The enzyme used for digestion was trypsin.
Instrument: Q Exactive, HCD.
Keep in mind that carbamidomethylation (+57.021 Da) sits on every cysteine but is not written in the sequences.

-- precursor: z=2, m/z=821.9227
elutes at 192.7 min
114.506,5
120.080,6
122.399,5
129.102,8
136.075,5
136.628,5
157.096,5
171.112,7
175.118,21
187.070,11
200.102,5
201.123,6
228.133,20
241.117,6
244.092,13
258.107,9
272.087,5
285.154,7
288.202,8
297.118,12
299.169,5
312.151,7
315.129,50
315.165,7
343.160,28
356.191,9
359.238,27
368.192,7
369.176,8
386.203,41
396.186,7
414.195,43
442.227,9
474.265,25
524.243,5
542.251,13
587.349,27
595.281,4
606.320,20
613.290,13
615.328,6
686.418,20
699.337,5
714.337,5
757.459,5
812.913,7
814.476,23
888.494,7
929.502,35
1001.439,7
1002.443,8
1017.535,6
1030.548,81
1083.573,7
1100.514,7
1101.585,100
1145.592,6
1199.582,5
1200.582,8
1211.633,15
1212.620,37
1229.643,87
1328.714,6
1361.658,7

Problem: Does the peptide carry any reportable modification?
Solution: The answer is no.

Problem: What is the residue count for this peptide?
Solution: 16 residues.

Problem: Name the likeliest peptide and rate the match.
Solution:
1) ADAGVQATDQVLDALR, probability 99%

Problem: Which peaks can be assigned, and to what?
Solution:
| m/z | ion |
|---|---|
| 129.102 | int(GV-CO) |
| 157.096 | int(GV) |
| 175.118 | y1 |
| 187.070 | b2 |
| 200.102 | int(QA) |
| 228.133 | int(VQ) |
| 244.092 | int(DQ) |
| 258.107 | b3 |
| 285.154 | int(GVQ) |
| 288.202 | y2 |
| 297.118 | b4-H2O |
| 299.169 | int(VQA) |
| 315.129 | b4 |
| 343.160 | int(DQV) |
| 356.191 | int(AGVQ) |
| 359.238 | y3 |
| 386.203 | a5 |
| 396.186 | b5-H2O |
| 414.195 | b5 |
| 474.265 | y4 |
| 524.243 | b6-H2O |
| 542.251 | b6 |
| 587.349 | y5 |
| 595.281 | b7-H2O |
| 606.320 | y11-H2O^2 |
| 613.290 | b7 |
| 615.328 | y11^2 |
| 686.418 | y6 |
| 714.337 | b8 |
| 812.913 | p-H2O^2 |
| 814.476 | y7 |
| 929.502 | y8 |
| 1030.548 | y9 |
| 1083.573 | y10-H2O |
| 1101.585 | y10 |
| 1211.633 | y11-H2O |
| 1212.620 | y11-NH3 |
| 1229.643 | y11 |
| 1328.714 | y12 |

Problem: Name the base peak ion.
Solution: The m/z 1101.585 peak is y10, meaning the last 10 residues (ATDQVLDALR), charge 1+.

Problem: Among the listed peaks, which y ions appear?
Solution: y1, y2, y3, y4, y5, y6, y7, y8, y9, y10, y11 and y12.

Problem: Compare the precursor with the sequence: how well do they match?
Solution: Theoretical m/z = 821.9234, thus error = -0.8 ppm.